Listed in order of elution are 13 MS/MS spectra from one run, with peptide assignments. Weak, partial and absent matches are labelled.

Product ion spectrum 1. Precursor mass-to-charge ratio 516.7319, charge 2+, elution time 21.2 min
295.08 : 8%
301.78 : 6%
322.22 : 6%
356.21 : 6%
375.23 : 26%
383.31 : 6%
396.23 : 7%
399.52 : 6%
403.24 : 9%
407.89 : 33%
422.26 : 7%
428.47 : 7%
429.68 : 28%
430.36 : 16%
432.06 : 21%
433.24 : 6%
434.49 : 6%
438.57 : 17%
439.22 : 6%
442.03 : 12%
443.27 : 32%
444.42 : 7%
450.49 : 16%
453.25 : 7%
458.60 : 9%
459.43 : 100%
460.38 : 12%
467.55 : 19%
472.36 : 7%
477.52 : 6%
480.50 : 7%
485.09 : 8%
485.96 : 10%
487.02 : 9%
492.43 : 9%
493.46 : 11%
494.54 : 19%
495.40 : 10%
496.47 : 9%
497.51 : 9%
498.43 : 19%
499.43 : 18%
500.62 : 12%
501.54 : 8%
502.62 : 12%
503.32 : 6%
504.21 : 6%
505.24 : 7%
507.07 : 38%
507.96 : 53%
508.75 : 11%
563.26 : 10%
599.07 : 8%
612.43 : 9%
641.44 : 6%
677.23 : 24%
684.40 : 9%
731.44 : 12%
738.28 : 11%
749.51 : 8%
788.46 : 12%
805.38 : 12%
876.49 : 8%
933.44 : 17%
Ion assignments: 295.08 is y2, 356.21 is b4, 403.24 is y6++, 432.06 is y3, 433.24 is y3 isotope, 443.27 is b8++, 453.25 is b5-NH3, 507.96 is prec-H2O++, 563.26 is y4, 677.23 is y5, 738.28 is b7, 805.38 is y6, 876.49 is y7, 933.44 is y8
Candidate: VGAQNMHFE [0.99]
Explained intensity: 25%
Observed mass: 1031.449 Da
Residues the ladder does not order: none

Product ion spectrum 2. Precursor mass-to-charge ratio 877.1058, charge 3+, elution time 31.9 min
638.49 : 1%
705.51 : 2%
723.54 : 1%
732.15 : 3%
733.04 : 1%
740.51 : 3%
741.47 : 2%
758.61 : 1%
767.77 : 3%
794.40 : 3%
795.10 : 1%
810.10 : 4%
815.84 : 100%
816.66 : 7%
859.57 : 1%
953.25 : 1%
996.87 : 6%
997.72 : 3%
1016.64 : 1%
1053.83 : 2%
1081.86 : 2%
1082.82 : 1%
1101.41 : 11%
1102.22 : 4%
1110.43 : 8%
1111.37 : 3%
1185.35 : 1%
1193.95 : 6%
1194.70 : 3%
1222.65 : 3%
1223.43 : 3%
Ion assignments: 732.15 is y13++, 740.51 is y21+++, 815.84 is y23+++, 1081.86 is y20++, 1101.41 is y21-H2O++ or y21-NH3++, 1110.43 is y21++, 1222.65 is y23++
Candidate: ANPQGGISNQEAPIHVSNVM[Oxidation]PLDPK [0.90]
Explained intensity: 68%
Observed mass: 2628.296 Da
Residues the ladder does not order: A1-N2, P3-Q4, G6-A12, P13-K25

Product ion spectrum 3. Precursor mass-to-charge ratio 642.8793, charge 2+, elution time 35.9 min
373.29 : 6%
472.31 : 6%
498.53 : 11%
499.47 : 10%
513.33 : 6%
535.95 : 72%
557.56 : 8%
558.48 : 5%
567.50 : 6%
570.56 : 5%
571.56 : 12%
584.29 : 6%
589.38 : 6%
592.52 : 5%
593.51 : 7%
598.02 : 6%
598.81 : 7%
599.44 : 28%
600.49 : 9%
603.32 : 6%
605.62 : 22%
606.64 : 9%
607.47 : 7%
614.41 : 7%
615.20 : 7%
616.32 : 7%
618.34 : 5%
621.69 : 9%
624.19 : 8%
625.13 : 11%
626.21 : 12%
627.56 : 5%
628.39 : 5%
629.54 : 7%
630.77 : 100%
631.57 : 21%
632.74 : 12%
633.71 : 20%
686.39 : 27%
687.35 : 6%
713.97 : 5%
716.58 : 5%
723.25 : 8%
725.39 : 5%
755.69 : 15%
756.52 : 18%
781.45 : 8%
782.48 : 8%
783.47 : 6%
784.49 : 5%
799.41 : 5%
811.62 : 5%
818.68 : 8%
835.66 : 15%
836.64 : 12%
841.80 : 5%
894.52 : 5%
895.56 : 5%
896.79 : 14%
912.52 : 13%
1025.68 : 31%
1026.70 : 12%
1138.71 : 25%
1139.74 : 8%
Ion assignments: 373.29 is y3, 535.95 is y9++, 593.51 is y10++, 599.44 is y5, 600.49 is y5 isotope, 686.39 is b6, 687.35 is b6 isotope, 781.45 is b7-H2O, 782.48 is b7-NH3, 799.41 is b7, 894.52 is b8-H2O, 912.52 is b8, 1025.68 is b9, 1026.70 is b9 isotope, 1138.71 is b10, 1139.74 is b10 isotope
Candidate: VDAERN[Deamidated]LLLIK [0.98]
Explained intensity: 35%
Observed mass: 1283.744 Da
Residues the ladder does not order: A3-N6

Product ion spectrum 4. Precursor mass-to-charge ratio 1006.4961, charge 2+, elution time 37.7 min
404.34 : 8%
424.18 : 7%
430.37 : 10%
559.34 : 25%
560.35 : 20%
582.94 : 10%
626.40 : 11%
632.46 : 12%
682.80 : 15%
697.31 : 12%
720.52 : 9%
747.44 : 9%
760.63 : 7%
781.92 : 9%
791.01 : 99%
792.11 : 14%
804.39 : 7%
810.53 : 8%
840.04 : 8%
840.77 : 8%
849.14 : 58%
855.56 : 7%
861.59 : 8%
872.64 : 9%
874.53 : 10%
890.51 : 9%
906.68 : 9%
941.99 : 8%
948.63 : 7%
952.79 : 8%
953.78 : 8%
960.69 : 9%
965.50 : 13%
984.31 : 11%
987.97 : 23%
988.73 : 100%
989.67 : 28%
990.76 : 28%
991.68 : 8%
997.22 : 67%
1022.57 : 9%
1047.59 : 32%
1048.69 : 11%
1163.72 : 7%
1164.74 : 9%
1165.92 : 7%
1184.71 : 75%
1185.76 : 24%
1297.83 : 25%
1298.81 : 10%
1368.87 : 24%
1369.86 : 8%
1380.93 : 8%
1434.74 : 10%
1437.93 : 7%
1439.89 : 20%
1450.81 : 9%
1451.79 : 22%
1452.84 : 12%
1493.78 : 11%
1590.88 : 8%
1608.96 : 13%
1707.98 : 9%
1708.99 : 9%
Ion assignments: no assignments
Candidate: unassigned
Observed mass: 2010.978 Da

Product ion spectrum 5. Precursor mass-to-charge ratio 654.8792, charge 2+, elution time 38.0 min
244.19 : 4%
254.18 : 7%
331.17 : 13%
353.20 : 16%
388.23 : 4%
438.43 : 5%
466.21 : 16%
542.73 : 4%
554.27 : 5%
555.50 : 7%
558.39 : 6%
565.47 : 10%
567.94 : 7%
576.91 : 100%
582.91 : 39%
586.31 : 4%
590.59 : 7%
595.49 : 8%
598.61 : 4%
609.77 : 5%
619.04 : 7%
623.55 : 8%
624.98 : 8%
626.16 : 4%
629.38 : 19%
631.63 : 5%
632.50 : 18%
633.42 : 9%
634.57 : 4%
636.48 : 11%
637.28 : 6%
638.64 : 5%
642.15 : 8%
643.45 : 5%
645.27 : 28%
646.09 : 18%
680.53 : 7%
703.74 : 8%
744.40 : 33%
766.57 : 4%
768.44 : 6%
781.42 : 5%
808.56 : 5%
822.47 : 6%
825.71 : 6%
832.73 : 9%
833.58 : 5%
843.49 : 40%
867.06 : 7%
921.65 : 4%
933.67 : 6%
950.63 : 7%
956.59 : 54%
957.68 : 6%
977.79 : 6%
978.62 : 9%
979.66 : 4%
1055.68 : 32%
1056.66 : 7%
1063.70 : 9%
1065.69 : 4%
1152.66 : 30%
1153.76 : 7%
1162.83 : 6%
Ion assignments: 244.19 is y2, 254.18 is b2, 331.17 is y3, 353.20 is b3, 388.23 is y4, 438.43 is a4, 466.21 is b4, 558.39 is y6, 565.47 is b5, 576.91 is y12++, 629.38 is y7, 680.53 is b6, 744.40 is y8, 808.56 is b8, 843.49 is y9, 921.65 is b9, 950.63 is a10, 956.59 is y10, 957.68 is y10 isotope, 978.62 is b10, 979.66 is b10 isotope, 1055.68 is y11, 1056.66 is y11 isotope, 1065.69 is b11, 1152.66 is y12, 1153.76 is y12 isotope
Candidate: [Carbamidomethyl]-VPVIVDAGIGSPK [0.85]
Explained intensity: 59%
Observed mass: 1307.744 Da
Residues the ladder does not order: P12-K13

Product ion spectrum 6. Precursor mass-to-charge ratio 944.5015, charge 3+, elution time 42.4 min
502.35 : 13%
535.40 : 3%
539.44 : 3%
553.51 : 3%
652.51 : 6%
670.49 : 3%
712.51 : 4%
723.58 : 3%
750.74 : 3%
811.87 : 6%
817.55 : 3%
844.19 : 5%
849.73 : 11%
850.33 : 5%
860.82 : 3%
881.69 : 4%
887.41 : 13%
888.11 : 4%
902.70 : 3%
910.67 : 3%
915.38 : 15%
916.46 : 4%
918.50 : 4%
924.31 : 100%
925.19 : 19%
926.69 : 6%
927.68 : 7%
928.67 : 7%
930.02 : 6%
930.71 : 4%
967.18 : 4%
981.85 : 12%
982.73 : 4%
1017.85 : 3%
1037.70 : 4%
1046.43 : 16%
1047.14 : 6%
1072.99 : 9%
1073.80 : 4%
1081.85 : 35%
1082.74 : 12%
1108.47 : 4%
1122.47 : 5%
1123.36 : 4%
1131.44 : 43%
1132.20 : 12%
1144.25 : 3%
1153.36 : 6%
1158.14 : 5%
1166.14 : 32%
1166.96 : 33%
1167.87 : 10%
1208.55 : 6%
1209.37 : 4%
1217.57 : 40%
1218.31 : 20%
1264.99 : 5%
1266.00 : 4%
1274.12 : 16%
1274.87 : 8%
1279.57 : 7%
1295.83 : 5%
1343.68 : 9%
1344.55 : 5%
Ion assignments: 502.35 is y5, 670.49 is b7, 849.73 is y24+++, 887.41 is y25+++, 924.31 is y17++, 981.85 is y18++, 1046.43 is y19++, 1072.99 is y20-NH3++ or y20-H2O++, 1081.85 is y20++, 1131.44 is y21++, 1166.96 is y22++, 1217.57 is y23++, 1274.12 is y24++, 1343.68 is b26++
Candidate: ATILTAVAEDPTGYGRIIRSEN[Deamidated]GAVQK [0.80]
Observed mass: 2830.483 Da

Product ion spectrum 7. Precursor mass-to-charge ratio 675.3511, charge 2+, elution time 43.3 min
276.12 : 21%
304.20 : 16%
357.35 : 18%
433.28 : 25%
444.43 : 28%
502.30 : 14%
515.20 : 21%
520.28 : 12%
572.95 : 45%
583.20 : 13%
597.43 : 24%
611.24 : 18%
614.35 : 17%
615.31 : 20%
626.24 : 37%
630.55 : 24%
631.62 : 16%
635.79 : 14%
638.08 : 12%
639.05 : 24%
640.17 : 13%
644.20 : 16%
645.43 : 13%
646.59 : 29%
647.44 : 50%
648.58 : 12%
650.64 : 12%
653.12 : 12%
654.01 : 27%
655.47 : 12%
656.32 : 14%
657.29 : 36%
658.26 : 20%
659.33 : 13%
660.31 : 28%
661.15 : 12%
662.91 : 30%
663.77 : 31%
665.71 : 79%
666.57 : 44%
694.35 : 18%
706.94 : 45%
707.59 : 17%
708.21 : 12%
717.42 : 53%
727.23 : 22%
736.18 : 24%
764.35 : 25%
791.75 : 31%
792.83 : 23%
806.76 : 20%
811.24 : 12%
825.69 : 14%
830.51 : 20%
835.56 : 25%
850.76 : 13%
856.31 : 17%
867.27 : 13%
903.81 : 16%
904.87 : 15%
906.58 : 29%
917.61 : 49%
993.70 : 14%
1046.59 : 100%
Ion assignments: 304.20 is b2, 357.35 is y3, 433.28 is b3, 444.43 is y4, 502.30 is b4-H2O, 520.28 is b4, 597.43 is y11++, 615.31 is b5-H2O, 630.55 is y6, 717.42 is y7, 830.51 is y8, 835.56 is b7, 906.58 is b8, 917.61 is y9, 993.70 is b9, 1046.59 is y10
Candidate: [Carbamidomethyl]-VFESLSDASPLK [0.65]
Observed mass: 1348.688 Da

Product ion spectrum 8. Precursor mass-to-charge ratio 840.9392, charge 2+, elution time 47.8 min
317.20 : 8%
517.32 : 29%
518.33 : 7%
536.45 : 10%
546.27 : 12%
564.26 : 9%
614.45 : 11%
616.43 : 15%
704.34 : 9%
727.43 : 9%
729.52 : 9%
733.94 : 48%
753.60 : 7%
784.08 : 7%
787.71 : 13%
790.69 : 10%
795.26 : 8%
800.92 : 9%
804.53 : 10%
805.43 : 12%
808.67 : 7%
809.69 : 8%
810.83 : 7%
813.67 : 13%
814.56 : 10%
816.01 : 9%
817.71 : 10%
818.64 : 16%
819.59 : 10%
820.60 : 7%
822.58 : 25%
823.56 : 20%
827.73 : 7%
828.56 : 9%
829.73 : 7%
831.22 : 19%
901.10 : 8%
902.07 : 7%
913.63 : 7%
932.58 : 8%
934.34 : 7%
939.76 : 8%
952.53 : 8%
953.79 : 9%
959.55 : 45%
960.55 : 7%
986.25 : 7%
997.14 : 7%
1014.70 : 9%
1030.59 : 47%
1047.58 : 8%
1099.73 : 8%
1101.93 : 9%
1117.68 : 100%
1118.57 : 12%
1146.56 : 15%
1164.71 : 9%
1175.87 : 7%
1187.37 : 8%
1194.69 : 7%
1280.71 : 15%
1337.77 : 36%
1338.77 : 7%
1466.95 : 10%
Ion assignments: no assignments
Candidate: unidentified
Observed mass: 1679.864 Da

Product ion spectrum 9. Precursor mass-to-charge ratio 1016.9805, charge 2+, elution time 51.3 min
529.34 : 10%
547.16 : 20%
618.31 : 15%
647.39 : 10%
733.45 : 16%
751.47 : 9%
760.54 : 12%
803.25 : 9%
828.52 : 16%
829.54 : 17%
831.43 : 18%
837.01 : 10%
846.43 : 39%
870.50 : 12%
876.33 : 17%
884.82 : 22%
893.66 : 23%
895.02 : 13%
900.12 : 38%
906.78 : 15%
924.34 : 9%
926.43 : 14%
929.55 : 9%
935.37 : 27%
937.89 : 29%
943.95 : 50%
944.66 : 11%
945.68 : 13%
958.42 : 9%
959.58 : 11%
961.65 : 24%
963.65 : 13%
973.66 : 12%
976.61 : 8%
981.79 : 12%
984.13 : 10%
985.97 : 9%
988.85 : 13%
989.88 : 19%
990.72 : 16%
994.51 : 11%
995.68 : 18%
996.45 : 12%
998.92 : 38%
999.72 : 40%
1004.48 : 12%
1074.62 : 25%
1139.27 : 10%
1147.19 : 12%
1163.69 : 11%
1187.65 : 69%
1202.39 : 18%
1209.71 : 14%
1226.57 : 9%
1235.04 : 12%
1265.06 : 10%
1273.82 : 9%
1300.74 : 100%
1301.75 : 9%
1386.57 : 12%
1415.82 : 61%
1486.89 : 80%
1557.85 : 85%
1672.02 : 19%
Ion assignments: 547.16 is y6, 618.31 is y7, 647.39 is b5, 733.45 is y8, 760.54 is b6, 829.54 is y9-NH3, 831.43 is b7, 846.43 is y9, 893.66 is b16++, 943.95 is b17++, 945.68 is b8, 959.58 is y10, 1074.62 is b9, 1187.65 is b10, 1273.82 is y13, 1300.74 is b11, 1301.75 is b11 isotope, 1386.57 is y14, 1415.82 is b12, 1486.89 is b13, 1557.85 is b14, 1672.02 is y16 or b15
Candidate: TMEERLANEILDAANNTGA [0.99]
Explained intensity: 53%
Observed mass: 2031.946 Da
Residues the ladder does not order: T1-R5, G18-A19

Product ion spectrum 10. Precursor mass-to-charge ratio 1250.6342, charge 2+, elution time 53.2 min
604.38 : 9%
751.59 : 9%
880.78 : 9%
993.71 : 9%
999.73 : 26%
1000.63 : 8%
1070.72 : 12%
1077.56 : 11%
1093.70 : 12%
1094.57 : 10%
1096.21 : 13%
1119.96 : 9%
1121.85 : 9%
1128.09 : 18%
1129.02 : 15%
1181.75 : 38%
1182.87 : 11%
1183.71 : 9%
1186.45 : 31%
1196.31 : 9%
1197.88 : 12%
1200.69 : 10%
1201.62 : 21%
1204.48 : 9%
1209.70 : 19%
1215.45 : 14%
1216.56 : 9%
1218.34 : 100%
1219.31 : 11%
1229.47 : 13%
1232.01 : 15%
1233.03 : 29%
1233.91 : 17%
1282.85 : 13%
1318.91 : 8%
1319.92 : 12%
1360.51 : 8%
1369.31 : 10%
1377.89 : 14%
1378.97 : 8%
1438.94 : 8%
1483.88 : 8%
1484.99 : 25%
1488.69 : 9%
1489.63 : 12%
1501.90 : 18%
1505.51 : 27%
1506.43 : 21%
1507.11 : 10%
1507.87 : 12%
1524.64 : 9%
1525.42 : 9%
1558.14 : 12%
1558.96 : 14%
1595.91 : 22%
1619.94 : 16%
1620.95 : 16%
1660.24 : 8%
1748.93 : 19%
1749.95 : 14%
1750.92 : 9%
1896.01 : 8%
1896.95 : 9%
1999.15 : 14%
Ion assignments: 604.38 is y5, 751.59 is y6, 880.78 is y7, 993.71 is y8, 1077.56 is y18++, 1181.75 is b10, 1182.87 is b10 isotope, 1200.69 is y20++, 1318.91 is y11, 1377.89 is b12, 1378.97 is b12 isotope, 1488.69 is b13-H2O, 1619.94 is b14, 1620.95 is b14 isotope, 1748.93 is b15, 1749.95 is b15 isotope, 1896.01 is b16, 1896.95 is b16 isotope
Candidate: VFVNMFGRETPVELEFTQIDK at M+1 [0.90]
Explained intensity: 24%
Observed mass: 2499.254 Da (M+1 peak)
Residues the ladder does not order: F2-V3, N4-T10, P11-V12, T17-K21

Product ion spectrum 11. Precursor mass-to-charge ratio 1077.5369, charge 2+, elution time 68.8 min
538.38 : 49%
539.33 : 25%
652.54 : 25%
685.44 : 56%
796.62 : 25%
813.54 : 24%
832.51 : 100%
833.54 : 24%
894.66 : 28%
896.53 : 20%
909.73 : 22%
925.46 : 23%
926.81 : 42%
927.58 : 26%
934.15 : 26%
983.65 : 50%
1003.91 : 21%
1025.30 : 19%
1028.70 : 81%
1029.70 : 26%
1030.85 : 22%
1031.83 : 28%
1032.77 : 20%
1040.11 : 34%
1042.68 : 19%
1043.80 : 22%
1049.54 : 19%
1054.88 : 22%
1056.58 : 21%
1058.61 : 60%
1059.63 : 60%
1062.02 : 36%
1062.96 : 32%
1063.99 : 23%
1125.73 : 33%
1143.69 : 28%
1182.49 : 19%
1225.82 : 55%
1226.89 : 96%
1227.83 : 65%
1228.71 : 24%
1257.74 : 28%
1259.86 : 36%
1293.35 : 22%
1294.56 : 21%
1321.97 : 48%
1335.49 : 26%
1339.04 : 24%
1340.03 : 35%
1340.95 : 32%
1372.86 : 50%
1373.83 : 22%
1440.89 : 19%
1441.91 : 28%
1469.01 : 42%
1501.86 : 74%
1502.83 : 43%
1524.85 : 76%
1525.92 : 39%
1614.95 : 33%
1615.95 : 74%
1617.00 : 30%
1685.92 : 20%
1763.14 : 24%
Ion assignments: 538.38 is y4, 652.54 is b7, 685.44 is y5, 832.51 is y6, 833.54 is y6 isotope, 896.53 is b9, 1028.70 is y8, 1029.70 is y8 isotope, 1125.73 is b11, 1143.69 is y9, 1257.74 is y10, 1321.97 is b13, 1372.86 is y11, 1373.83 is y11 isotope, 1469.01 is b14, 1501.86 is y12, 1502.83 is y12 isotope, 1614.95 is y13, 1615.95 is b15, 1617.00 is b15 isotope, 1685.92 is y14, 1763.14 is b16
Candidate: GLLLAAIEDNDPVFFFEDK at M+1 [0.90]
Explained intensity: 41%
Observed mass: 2153.059 Da (M+1 peak)
Residues the ladder does not order: G1-A5, P12-V13, E17-K19

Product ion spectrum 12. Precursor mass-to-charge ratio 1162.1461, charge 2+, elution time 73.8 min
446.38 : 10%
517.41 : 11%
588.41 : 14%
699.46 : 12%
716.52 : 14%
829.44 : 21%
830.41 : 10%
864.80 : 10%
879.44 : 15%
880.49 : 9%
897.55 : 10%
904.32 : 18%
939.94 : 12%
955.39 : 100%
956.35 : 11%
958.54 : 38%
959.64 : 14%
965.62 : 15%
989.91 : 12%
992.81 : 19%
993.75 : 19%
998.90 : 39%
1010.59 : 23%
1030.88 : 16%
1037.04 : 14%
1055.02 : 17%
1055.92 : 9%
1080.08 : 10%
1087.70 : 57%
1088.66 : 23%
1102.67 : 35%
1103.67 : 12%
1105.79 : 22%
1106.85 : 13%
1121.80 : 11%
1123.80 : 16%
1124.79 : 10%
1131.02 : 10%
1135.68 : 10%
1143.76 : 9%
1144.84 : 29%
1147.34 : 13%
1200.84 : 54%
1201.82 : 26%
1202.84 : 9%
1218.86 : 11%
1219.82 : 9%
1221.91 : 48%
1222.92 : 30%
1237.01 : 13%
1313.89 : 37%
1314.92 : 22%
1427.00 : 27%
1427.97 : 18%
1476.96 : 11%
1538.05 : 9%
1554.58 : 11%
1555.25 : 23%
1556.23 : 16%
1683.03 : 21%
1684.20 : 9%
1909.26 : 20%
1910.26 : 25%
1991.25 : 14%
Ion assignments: 446.38 is y3, 517.41 is y4, 588.41 is y5, 699.46 is y6-NH3, 716.52 is y6, 829.44 is y7, 830.41 is y7 isotope, 879.44 is b9-H2O, 897.55 is b9, 955.39 is y17++, 958.54 is y8, 959.64 is y8 isotope, 992.81 is b10-H2O, 993.75 is b10-NH3, 998.90 is y18++, 1010.59 is b10, 1087.70 is y9, 1088.66 is y9 isotope, 1105.79 is b11-H2O or y20++, 1123.80 is b11, 1124.79 is b11 isotope, 1200.84 is y10, 1201.82 is y10 isotope, 1218.86 is b12-H2O, 1237.01 is b12, 1313.89 is y11, 1314.92 is y11 isotope, 1427.00 is y12, 1427.97 is y12 isotope, 1476.96 is b14-H2O, 1538.05 is y13-NH3, 1555.25 is y13, 1556.23 is y13 isotope, 1683.03 is y15, 1684.20 is y15 isotope, 1909.26 is y17, 1910.26 is y17 isotope, 1991.25 is b19
Candidate: ITLSPEGAQLLLEEIQAALK[Carbamidomethyl]E [0.40]; ITLSPEGAQLLLEEIQAALKE[Carbamidomethyl] [0.35]
Positional isomers that this scan does not fully resolve.
Observed mass: 2322.278 Da

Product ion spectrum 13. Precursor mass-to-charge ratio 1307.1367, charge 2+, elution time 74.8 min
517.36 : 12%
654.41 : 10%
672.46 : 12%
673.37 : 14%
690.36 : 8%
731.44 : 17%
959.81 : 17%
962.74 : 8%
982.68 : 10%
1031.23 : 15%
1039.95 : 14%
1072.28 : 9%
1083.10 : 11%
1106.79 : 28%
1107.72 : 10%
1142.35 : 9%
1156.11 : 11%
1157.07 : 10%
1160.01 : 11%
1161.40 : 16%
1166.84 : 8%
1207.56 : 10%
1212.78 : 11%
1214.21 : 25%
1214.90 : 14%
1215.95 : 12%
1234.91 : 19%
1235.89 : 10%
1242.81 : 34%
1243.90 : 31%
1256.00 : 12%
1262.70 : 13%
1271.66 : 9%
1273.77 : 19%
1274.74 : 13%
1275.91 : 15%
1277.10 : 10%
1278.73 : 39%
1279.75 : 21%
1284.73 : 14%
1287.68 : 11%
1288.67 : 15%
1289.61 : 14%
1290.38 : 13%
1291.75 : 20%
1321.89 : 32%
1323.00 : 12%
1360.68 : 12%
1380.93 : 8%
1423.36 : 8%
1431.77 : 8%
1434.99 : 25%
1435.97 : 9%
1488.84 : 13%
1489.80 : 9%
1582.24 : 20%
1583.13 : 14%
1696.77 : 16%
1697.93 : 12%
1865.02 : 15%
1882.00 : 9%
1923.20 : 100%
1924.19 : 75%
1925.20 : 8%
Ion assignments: 517.36 is y5, 672.46 is b8-H2O, 673.37 is b8-NH3, 690.36 is b8, 731.44 is y7, 959.81 is y9, 962.74 is y17++, 1106.79 is y10, 1107.72 is y10 isotope, 1214.21 is y23++, 1273.77 is b13-H2O, 1274.74 is b13-H2O isotope, 1291.75 is b13, 1360.68 is b14-H2O, 1865.02 is b18-H2O, 1924.19 is y17, 1925.20 is y17 isotope
Candidate: AN[Deamidated]GGSNTSPEDFLSQ[Deamidated]FEVTLLTVGK [0.80]; AN[Deamidated]GGSNTSPEDFLSQFEVTLLTVGK at M+1 [0.10]; ANGGSN[Deamidated]TSPEDFLSQ[Deamidated]FEVTLLTVGK [0.05]
Observed mass: 2612.259 Da

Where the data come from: The sample derives from Bacillus subtilis subsp. subtilis str. 168. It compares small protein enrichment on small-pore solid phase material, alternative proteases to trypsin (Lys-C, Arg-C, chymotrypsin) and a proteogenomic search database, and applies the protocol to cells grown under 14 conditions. Sample details: strain: 168 trp+; material: cells (intracellular proteins); extract: Lys-C digest; method: LTQ Orbitrap Elite, CID. Protease: trypsin. Ion dissociation was performed by CID. Low-resolution MS/MS; allow 0.5 m/z on fragment masses.